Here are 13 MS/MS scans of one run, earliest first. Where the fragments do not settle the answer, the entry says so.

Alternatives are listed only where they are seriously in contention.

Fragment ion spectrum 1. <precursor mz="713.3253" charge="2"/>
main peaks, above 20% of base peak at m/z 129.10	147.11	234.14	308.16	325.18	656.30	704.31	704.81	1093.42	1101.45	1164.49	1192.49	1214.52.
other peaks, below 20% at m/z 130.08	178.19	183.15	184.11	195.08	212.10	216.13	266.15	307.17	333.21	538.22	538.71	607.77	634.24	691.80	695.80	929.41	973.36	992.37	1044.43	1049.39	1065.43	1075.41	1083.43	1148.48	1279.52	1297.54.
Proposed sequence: NPLGDDEASATVSK with a sodium ion in place of a proton (+21.982 Da); the site is not settled
Estimated confidence: very likely, 90%
Peak identities:
* 1101.45 = y11
* 234.14 = y2
* 656.30 = y13(2+)
* 704.81 = p-NH3(2+)
* 1093.42 = b11
* 704.31 = p-H2O(2+)
* 1192.49 = b12
* 1164.49 = a12
* 308.16 = b3-NH3
* 325.18 = b3
* 129.10 = y1-H2O
* 147.11 = y1
* 1214.52 = y12
* 1075.41 = b11-H2O
* 212.10 = b2
* 333.21 = y3
* 130.08 = y1-NH3
* 607.77 = y12(2+)
* 216.13 = y2-H2O
* 1279.52 = b13
* 1065.43 = a11
* 992.37 = b10
* 184.11 = a2
* 634.24 = b6
* 1044.43 = y10
* 1083.43 = y11-H2O
* 307.17 = b3-H2O
* 195.08 = b2-NH3

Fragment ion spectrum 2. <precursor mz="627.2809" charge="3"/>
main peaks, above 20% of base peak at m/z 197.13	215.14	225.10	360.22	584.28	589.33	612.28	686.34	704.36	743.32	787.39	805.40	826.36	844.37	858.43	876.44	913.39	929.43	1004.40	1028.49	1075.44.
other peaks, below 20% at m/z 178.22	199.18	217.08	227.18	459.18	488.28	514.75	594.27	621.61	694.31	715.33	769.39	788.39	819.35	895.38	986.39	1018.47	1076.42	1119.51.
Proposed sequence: EIYSHMT(-h2o)C(cam)ATDTQNVK
Estimated confidence: toss-up, 55%
Other possibilities: EIYS(-h2o)HMTC(cam)ATDTQNVK (long shot, 25%); anything else (long shot, 20%)
These differ only in where the modification sits.
Peak identities, assuming the first:
* 704.36 = y6
* 805.40 = y7
* 589.33 = y5
* 844.37 = b7
* 612.28 = b5-H2O
* 826.36 = b7-H2O
* 743.32 = b6-H2O
* 876.44 = y8
* 1004.40 = b8
* 215.14 = a2
* 1075.44 = b9
* 360.22 = y3
* 858.43 = y8-H2O
* 787.39 = y7-H2O
* 686.34 = y6-H2O
* 225.10 = int SH
* 819.35 = y14(2+)
* 986.39 = b8-H2O
* 1119.51 = y10
* 621.61 = p-NH3(3+)
* 788.39 = y7-NH3
* 488.28 = y4
* 1018.47 = y9-H2O
* 459.18 = int DTQN
* 694.31 = y12(2+)
* 217.08 = int TD

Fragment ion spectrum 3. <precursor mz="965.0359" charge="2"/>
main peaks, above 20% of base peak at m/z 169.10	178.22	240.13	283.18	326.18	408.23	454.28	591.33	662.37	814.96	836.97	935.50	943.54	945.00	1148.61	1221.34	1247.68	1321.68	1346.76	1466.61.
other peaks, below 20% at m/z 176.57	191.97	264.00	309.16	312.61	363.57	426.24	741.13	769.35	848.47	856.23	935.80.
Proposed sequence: VSAPARVVN(deam)VSSVAHHIGK
Estimated confidence: toss-up, 55%
Other possibilities: VSAPARVVNVSSVAHHIGK selected as M+1 (long shot, 35%)
Deamidation and a 13C precursor both add about 1 Da.
Peak identities, assuming the first:
* 935.50 = y9
* 662.37 = y6
* 454.28 = y4
* 169.10 = b2-H2O
* 408.23 = b5-H2O
* 240.13 = b3-H2O
* 848.47 = y8

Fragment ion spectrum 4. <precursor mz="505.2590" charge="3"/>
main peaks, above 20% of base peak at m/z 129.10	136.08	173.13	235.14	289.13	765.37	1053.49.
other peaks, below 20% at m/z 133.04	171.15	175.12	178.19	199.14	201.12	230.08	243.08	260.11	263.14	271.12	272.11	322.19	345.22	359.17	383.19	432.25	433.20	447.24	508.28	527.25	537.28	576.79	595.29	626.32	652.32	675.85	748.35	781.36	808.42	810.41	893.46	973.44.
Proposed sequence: not identified

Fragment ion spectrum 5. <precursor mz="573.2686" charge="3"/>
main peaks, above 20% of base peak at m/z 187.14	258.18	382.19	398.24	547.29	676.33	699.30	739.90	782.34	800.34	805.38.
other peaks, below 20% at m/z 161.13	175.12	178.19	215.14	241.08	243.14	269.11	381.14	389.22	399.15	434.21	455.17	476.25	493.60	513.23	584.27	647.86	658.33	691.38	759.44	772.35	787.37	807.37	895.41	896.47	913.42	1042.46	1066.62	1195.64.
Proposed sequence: unidentified

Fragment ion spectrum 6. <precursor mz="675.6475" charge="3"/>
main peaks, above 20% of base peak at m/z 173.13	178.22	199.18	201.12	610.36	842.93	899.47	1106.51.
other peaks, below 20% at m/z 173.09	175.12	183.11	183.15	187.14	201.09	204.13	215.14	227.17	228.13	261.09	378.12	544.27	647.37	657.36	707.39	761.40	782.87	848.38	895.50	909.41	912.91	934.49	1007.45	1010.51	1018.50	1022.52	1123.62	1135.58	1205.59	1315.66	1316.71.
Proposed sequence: SIEMMDIVVEKN(deam)GENMGK
Estimated confidence: likely, 65%
Other possibilities: SIEMMDIVVEKNGEN(deam)MGK (long shot, 15%); anything else (long shot, 20%)
These differ only in where the modification sits.
Peak identities, assuming the first:
* 173.13 = a2
* 201.12 = b2
* 1106.51 = y10
* 1205.59 = y11
* 1007.45 = y9
* 912.91 = y16(2+)
* 782.87 = y14(2+)
* 204.13 = y2
* 183.11 = b2-H2O
* 848.38 = y15(2+)
* 378.12 = int MMD
* 1018.50 = b9

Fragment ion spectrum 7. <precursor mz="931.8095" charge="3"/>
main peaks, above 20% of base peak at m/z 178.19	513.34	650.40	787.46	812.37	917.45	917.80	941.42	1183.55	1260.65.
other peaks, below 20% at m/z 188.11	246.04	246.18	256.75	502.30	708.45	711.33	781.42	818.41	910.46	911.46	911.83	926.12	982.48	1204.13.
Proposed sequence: KEEYYEVLEHTSDILRHHPGIVK selected as M+1
Estimated confidence: very likely, 90%
Bond coverage: 8 of 22
Peak identities:
* 513.34 = y5
* 787.46 = y7
* 812.37 = b13(2+)
* 650.40 = y6
* 1183.55 = b9
* 941.42 = b7
* 711.33 = b11(2+)
* 246.18 = y2

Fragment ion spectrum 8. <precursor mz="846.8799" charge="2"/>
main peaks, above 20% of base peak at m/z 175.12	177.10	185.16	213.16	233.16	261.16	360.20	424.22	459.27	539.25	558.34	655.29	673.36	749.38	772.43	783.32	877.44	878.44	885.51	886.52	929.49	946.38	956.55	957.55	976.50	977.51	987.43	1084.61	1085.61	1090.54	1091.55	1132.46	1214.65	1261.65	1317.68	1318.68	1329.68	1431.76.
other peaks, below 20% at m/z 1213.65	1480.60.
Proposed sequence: VLSFNWYEDN(deam)NYK
Estimated confidence: very likely, 90%
Bond coverage: 6 of 12
Peak identities:
* 185.16 = a2
* 946.38 = y7
* 539.25 = y4
* 424.22 = y3
* 213.16 = b2
* 1132.46 = y8
* 783.32 = y6
* 1480.60 = y11

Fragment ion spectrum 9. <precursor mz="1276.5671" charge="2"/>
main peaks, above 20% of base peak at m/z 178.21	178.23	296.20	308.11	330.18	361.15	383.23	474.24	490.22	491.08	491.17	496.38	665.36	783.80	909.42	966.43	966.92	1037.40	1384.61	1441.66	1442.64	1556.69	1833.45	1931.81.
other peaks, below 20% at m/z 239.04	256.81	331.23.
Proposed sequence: LSIC(cam)FPDYDGPNTYEDAGNYIK
Estimated confidence: very likely, 90%
Bond coverage: 7 of 21
Termini: one end was not made by the enzyme
Peak identities:
* 1441.66 = y13
* 1931.81 = y17
* 1556.69 = y14
* 1384.61 = y12
* 296.20 = b3-H2O
* 361.15 = int SIC(cam)
* 308.11 = int C(cam)F
* 966.43 = y17(2+)
* 909.42 = y8
* 474.24 = b4
* 665.36 = y6

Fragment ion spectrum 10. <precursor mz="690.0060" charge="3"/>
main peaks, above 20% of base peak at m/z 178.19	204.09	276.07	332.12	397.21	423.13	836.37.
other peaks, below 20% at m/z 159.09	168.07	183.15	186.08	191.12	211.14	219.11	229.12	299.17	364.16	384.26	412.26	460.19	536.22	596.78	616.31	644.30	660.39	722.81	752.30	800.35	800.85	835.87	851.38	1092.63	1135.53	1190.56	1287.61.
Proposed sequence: AFASRVFPPEIVEQMGC(cam)K selected as M+2
Estimated confidence: likely, 80%
Other possibilities: anything else (long shot, 20%)
Peak identities:
* 644.30 = y11(2+)
* 1190.56 = y10
* 1287.61 = y11
* 752.30 = y6
* 851.38 = y7
* 191.12 = a2
* 364.16 = y3
* 219.11 = b2

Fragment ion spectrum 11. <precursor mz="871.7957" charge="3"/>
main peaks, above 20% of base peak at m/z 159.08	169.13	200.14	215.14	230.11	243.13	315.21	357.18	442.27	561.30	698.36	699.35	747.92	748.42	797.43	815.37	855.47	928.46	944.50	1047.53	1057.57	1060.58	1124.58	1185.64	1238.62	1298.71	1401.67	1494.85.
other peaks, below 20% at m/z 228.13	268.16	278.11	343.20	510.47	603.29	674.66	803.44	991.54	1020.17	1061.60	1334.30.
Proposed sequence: IENIYN(deam)RSQPVLQIFVHGESLR
Estimated confidence: likely, 80%
Other possibilities: anything else (long shot, 20%)
Peak identities:
* 357.18 = b3
* 944.50 = y8
* 1494.85 = y13
* 1057.57 = y9
* 561.30 = y5
* 243.13 = b2
* 1185.64 = y10
* 1298.71 = y11
* 200.14 = int NI-CO
* 698.36 = y6
* 215.14 = a2
* 797.43 = y7
* 855.47 = y15(2+)
* 803.44 = y14-NH3(2+)
* 228.13 = int NI

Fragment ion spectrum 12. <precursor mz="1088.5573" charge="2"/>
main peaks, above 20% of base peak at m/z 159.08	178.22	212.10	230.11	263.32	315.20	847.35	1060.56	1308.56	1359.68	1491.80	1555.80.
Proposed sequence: SAAIYNPVIYIM(ox)MNKQFR selected as M+1
Estimated confidence: toss-up, 40%
Other possibilities: SAAIYNPVIYIMM(ox)NKQFR selected as M+1 (long shot, 20%); anything else (toss-up, 40%)
These differ only in where the modification sits.
Peak identities, assuming the first:
* 230.11 = b3
* 1555.80 = y12
* 1359.68 = y10
* 212.10 = b3-H2O
* 159.08 = b2

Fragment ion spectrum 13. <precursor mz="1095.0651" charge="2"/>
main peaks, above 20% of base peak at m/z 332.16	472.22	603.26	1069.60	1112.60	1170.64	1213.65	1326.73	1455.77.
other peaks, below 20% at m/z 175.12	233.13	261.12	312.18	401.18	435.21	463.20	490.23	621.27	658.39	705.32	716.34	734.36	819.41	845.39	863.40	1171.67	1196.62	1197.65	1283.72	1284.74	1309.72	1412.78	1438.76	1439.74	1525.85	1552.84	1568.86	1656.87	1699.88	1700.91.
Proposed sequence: SAPYAMLELTPEEVVQR(cit)VR
Estimated confidence: very likely, 90%
Bond coverage: 8 of 18
Peak identities:
* 1112.60 = y9
* 1213.65 = y10
* 332.16 = int APY
* 472.22 = b5-H2O
* 1455.77 = y12
* 1326.73 = y11
* 603.26 = b6-H2O
* 1568.86 = y13
* 233.13 = int PY-CO
* 261.12 = int PY
* 463.20 = int PYAM
* 705.32 = int PYAMLE
* 1196.62 = y10-NH3
* 401.18 = b4-H2O
* 175.12 = y1
* 716.34 = b7-H2O
* 490.23 = b5
* 1309.72 = y11-NH3
* 1699.88 = y14
* 863.40 = b8
* 845.39 = b8-H2O
* 1438.76 = y12-NH3
* 734.36 = b7
* 658.39 = y5
* 621.27 = b6

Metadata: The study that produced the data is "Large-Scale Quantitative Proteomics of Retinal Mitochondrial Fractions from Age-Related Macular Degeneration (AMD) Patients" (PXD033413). Origin (species): Homo sapiens. Sample conditions: material: retinal pigment epithelium, organelle-enriched fraction; clinical group: early AMD (Minnesota Grading System stage 2). Digested with trypsin. The measurements were made on Orbitrap Fusion Lumos.